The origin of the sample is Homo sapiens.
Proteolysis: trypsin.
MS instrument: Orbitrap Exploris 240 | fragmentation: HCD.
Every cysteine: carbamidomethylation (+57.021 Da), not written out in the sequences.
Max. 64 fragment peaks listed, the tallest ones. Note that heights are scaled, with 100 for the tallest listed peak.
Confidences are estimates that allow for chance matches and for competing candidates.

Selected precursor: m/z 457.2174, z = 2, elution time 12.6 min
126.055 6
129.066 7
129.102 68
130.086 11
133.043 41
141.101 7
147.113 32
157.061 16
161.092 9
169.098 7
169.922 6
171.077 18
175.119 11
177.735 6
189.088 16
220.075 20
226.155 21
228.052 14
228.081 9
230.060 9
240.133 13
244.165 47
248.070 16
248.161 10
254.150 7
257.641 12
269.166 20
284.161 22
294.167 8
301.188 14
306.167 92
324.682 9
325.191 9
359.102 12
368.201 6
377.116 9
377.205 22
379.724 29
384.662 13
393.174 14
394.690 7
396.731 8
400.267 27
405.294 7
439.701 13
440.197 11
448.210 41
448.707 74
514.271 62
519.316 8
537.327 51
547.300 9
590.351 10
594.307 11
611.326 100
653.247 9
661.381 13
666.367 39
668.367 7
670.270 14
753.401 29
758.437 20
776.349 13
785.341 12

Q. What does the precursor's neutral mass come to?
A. The neutral mass is 912.420 Da, from (m/z − 1.00728) × 2.

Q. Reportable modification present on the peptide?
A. No reportable modification.

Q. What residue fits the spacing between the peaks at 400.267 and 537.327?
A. They sit 137.060 apart, and that matches histidine (H) (residue mass 137.059).

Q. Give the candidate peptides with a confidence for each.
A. {"CSEHRPK": "very high"}

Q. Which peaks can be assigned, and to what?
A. 129.102 (y(1)-H2O) | 130.086 (y(1)-NH3) | 133.043 (a(1)) | 147.113 (y(1)) | 220.075 (a(2)) | 226.155 (y(2)-H2O) | 230.060 (b(2)-H2O) | 244.165 (y(2)) | 248.070 (b(2)) | 269.166 (y(4)++) | 294.167 (int HR) | 324.682 (y(5)-H2O++) | 359.102 (b(3)-H2O) | 368.201 (y(6)-H2O++) | 377.116 (b(3)) | 377.205 (y(6)++) | 400.267 (y(3)) | 448.210 (prec-H2O++) | 448.707 (prec-NH3++) | 519.316 (y(4)-H2O) | 537.327 (y(4)) | 653.247 (b(5)-NH3) | 666.367 (y(5)) | 670.270 (b(5)) | 753.401 (y(6))

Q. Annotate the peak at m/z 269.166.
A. m/z: 269.166 | Ion: y(4)++ | Description: the last 4 residues (HRPK), charge 2+

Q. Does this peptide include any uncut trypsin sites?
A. Zero missed sites.

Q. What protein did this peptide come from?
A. High mobility group protein B2 (HMGB2, P26583), residues 106 to 112.